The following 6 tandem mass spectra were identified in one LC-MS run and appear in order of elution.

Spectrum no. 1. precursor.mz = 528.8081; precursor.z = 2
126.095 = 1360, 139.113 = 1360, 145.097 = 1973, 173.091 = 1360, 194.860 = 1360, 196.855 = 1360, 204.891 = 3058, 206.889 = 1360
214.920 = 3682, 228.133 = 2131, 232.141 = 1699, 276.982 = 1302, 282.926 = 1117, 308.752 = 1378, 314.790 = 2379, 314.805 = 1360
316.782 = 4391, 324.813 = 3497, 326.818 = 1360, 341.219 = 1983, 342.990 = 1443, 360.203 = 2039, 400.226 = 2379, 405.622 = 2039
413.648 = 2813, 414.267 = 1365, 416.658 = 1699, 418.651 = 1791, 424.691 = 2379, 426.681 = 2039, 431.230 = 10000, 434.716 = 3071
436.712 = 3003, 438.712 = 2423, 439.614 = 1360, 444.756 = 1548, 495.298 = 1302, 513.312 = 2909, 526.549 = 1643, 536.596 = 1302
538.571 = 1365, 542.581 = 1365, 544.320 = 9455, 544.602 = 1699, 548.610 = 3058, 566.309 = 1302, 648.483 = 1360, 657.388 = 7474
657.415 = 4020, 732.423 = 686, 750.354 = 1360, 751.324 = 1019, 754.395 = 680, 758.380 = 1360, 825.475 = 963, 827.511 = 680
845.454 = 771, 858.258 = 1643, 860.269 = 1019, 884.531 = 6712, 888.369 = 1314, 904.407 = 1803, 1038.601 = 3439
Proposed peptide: QTIGLALQGR
Reliability: 95%
Matched intensity: 19%
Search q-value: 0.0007
Species: Pan troglodytes
Observed mass: 1055.602 Da
Residues the ladder does not order: Q1-T2, I3-G4, A6-L7, G9-R10
Fragment ions: {"y2": 232.141, "y3": 360.203, "y5": 544.320, "y6": 657.415, "y8": 827.511, "y8²⁺": 414.267, "b4": 400.226, "b5": 513.312, "b8": 825.475, "b5-H2O": 495.298}

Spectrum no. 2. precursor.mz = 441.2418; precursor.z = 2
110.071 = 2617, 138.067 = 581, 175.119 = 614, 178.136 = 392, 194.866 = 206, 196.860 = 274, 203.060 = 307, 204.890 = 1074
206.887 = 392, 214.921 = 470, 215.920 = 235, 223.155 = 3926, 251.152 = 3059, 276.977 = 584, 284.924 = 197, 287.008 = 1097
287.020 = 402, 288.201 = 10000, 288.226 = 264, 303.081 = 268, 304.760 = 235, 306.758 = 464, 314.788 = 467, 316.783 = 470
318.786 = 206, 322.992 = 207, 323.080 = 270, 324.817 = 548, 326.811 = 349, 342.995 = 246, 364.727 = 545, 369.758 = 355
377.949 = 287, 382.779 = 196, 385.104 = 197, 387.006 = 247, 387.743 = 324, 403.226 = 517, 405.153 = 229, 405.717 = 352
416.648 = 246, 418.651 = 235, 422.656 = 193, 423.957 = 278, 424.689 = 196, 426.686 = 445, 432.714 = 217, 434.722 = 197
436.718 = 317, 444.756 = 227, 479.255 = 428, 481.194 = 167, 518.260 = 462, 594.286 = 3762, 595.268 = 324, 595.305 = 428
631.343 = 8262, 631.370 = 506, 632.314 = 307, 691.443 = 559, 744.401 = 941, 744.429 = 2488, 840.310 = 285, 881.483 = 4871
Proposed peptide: HILDDIR
Reliability: 99%
Matched intensity: 68%
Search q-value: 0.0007
Species: Pan troglodytes
Observed mass: 880.469 Da
Residues the ladder does not order: none
Fragment ions: {"y1": 175.119, "y2": 288.201, "y3": 403.226, "y4": 518.260, "y5": 631.343, "y6": 744.429, "b2": 251.152, "b4": 479.255, "b5": 594.286, "a2": 223.155, "parent": 881.483, "immonium H": 110.071}

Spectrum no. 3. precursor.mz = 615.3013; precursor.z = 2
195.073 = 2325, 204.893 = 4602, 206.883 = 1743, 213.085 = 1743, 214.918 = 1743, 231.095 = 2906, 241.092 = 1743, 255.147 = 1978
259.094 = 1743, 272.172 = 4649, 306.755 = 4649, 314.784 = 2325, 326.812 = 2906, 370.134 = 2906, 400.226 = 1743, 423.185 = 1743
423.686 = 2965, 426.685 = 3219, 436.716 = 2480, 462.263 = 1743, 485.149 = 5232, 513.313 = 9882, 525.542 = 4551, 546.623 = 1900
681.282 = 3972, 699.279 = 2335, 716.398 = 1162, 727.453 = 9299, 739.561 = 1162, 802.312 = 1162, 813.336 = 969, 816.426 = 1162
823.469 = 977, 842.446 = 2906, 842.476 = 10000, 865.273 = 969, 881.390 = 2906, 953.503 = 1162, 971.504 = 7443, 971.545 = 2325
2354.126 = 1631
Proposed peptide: EEEDLTLQPR
Reliability: 99%
Matched intensity: 47%
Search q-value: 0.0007
Observed mass: 1228.588 Da
Residues the ladder does not order: L5-T6, P9-R10
Fragment ions: {"y2": 272.172, "y3": 400.226, "y4": 513.313, "y6": 727.453, "y7": 842.476, "y8": 971.504, "b2": 259.094, "y2-NH3": 255.147, "y8-H2O": 953.503, "b4-H2O": 485.149, "b6-H2O": 699.279, "a2": 231.095}

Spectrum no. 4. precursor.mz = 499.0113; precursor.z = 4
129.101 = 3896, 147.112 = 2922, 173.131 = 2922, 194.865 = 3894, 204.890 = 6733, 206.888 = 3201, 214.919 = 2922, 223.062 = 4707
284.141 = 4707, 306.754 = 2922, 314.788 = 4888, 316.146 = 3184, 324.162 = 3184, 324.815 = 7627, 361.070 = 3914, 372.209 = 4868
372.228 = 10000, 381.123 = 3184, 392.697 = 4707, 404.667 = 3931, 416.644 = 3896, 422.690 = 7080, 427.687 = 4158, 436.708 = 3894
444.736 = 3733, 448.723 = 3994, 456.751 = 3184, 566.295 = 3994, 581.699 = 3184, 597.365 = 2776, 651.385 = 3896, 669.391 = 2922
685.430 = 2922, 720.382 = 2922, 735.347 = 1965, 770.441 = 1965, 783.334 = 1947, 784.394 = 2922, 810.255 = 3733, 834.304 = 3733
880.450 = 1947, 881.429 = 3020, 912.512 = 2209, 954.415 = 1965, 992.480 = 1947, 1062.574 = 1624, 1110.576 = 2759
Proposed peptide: KKNPEPWETVDPTVPQK
Reliability: 90%
Matched intensity: 18%
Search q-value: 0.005
Species: Pan troglodytes
Observed mass: 1992.016 Da
Residues the ladder does not order: N3-W7, E8-T9, V10-D11, P12-V14, P15-Q16
Fragment ions: {"y1": 147.112, "y3": 372.228, "y6": 669.391, "b2²⁺": 129.101, "b7": 880.450, "b9": 1110.576, "y6-H2O": 651.385, "b8-NH3": 992.480}

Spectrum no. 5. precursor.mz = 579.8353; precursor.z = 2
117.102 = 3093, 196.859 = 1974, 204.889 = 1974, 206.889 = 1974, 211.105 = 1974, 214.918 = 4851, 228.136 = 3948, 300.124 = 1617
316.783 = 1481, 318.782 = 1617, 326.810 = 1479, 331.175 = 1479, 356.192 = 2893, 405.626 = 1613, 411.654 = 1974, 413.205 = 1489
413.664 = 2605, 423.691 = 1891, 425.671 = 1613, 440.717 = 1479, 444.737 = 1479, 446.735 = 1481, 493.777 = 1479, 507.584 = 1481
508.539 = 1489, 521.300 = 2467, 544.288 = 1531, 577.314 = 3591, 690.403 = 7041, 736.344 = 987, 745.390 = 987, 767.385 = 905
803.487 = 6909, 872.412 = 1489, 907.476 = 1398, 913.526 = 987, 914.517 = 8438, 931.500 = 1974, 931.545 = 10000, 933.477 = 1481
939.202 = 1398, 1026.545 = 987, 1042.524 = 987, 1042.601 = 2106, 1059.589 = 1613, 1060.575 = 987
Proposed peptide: VQQILTESLK
Reliability: 99%
Matched intensity: 46%
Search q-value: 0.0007
Species: Pan troglodytes
Observed mass: 1157.656 Da
Residues the ladder does not order: T6-K10
Fragment ions: {"y5": 577.314, "y6": 690.403, "y7": 803.487, "y8": 931.545, "y9": 1059.589, "b2": 228.136, "b3": 356.192, "y8-H2O": 913.526, "y8-NH3": 914.517, "y9-H2O²⁺": 521.300, "b2-NH3": 211.105}

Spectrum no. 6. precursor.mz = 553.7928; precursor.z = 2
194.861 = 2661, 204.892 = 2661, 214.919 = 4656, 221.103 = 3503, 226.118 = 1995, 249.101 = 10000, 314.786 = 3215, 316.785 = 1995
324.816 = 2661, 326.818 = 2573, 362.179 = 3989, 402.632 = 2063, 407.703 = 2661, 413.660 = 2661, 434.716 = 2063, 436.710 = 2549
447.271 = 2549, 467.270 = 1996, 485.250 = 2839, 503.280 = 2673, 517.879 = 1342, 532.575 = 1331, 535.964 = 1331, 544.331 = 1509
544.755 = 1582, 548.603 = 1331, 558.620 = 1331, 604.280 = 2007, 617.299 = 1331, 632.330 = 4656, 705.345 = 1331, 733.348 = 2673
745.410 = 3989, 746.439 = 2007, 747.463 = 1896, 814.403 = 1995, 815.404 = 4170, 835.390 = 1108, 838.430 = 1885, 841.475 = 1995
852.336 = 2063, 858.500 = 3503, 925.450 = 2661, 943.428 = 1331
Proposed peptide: (pyro)-QHLLEEINK
Reliability: 99%
Matched intensity: 33%
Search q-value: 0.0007
Species: Pan troglodytes
Observed mass: 1105.571 Da
Residues the ladder does not order: Q1-H2, I7-K9
Fragment ions: {"y4": 503.280, "y5": 632.330, "y6": 745.410, "y7": 858.500, "b2": 249.101, "b3": 362.179, "b6": 733.348, "y7-NH3": 841.475, "a2": 221.103}

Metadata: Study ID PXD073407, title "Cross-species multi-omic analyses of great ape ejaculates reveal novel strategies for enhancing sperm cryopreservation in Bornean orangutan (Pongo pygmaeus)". Organisms in this study: Pan troglodytes and Pongo pygmaeus. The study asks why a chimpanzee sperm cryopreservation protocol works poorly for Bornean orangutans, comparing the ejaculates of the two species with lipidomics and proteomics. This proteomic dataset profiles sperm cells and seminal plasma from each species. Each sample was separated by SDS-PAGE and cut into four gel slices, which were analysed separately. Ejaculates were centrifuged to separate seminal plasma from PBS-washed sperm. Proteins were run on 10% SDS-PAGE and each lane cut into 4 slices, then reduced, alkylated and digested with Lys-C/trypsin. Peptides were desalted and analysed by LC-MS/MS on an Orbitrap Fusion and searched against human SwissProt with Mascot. Sample conditions: material: sperm cells. Digestion: trypsin. For these measurements the instrument was Orbitrap Fusion.